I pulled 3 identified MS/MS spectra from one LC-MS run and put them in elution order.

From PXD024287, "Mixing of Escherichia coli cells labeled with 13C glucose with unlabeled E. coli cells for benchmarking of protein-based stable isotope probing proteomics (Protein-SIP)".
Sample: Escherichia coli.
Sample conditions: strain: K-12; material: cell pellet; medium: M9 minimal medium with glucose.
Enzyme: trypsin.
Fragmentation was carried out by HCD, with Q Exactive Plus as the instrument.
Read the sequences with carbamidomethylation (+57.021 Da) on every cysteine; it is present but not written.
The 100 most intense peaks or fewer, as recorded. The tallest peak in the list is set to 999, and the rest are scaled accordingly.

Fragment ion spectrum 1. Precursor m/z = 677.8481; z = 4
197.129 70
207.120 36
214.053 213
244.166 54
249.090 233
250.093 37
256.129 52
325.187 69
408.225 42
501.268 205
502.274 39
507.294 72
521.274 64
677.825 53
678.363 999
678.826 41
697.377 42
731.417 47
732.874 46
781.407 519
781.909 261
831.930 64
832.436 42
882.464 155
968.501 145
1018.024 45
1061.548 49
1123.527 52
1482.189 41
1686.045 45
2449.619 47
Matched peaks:
501.268: y4
732.874: y14 2+
781.407: y15 2+
521.274: y15 3+
831.930: y16 2+
882.464: y17 2+
968.501: y19 2+
1018.024: y20 2+
249.090: b2
197.129: int PV
325.187: int PVQ
250.093: b2 iso1
502.274: y4 iso1
781.909: y15 2+ iso1
832.436: y16 2+ iso1
Peptide candidates: {"TM[+15.9949]PVQTVTATTPSGSRPAVTAHPEQK": "90%"}

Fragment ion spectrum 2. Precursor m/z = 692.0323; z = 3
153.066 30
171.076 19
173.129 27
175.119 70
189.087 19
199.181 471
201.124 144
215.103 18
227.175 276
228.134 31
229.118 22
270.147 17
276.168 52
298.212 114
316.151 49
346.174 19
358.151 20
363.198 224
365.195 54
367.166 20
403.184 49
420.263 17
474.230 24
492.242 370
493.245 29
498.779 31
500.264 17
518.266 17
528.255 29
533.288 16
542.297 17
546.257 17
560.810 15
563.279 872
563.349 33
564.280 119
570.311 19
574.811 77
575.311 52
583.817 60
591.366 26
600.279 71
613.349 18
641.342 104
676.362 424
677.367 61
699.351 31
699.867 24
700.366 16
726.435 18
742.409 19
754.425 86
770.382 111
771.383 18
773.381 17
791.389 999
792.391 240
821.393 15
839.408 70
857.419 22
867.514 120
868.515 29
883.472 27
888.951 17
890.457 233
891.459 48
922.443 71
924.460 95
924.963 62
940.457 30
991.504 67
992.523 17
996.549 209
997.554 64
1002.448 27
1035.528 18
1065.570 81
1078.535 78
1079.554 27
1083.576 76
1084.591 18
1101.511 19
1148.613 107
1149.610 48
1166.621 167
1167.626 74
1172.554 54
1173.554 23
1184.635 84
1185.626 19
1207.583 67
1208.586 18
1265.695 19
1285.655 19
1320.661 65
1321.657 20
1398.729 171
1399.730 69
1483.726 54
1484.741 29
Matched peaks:
175.119: y1
276.168: y2
363.198: y3
492.242: y4
563.279: y5
676.362: y6
791.389: y7
890.457: y8
991.504: y9
1078.535: y10
1207.583: y11
1320.661: y12
1483.726: y13
839.408: y15 2+
924.460: y17 2+
227.175: b2
298.212: b3
591.366: b6
754.425: b7
867.514: b8
996.549: b9
498.779: b9 2+
1083.576: b10
542.297: b10 2+
1184.635: b11
1398.729: b13
699.867: b13 2+
346.174: y3-NH3
474.230: y4-H2O
546.257: y5-NH3
773.381: y7-H2O
1065.570: b10-H2O
533.288: b10-H2O 2+
1166.621: b11-H2O
583.817: b11-H2O 2+
1265.695: b12-H2O
199.181: a2
726.435: a7
171.076: int ST-H2O
173.129: int TV-CO
189.087: int ST
201.124: int TV
215.103: int VD
228.134: int AVG
229.118: int DI
316.151: int TVD
358.151: int GHY
365.195: int AVGH
403.184: int STVD
493.245: y4 iso1
564.280: y5 iso1
677.367: y6 iso1
700.366: b13 2+ iso1
792.391: y7 iso1
868.515: b8 iso1
891.459: y8 iso1
924.963: y17 2+ iso1
997.554: b9 iso1
1167.626: b11-H2O iso1
1208.586: y11 iso1
1321.657: y12 iso1
1399.730: b13 iso1
1484.741: y13 iso1
Peptide candidates: {"LLAVGHYLESTVDIAESTR": "99%"}

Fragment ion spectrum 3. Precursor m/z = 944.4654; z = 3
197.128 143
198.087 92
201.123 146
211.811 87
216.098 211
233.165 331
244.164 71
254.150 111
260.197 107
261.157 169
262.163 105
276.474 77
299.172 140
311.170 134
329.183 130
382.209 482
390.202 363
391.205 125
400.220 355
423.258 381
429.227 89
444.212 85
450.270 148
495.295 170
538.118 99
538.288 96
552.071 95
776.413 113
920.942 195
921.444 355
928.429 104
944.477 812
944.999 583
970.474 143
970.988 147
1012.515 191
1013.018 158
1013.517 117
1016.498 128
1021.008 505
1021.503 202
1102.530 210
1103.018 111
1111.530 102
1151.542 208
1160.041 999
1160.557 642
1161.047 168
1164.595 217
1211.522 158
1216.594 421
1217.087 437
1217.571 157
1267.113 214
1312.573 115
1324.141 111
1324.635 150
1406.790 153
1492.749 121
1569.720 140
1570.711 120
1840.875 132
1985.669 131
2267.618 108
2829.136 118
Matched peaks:
260.197: y2
423.258: y3
538.288: y4
1569.720: y13
1840.875: y16
920.942: y16 2+
970.474: y17 2+
1021.008: y18 2+
1102.530: y19 2+
1160.041: y20 2+
1216.594: y21 2+
1267.113: y22 2+
1324.141: y23 2+
299.172: b3
400.220: b4
1151.542: y20-NH3 2+
382.209: b4-H2O
495.295: b5-H2O
198.087: int NT-H2O
201.123: int TV
216.098: int NT
311.170: int LNT-H2O
329.183: int LNT
921.444: y16 2+ iso1
1021.503: y18 2+ iso1
1217.087: y21 2+ iso1
1324.635: y23 2+ iso1
1570.711: y13 iso1
Peptide candidates: {"ALNTLDYTVGTLGNHEFNYGLDYLK": "99%"}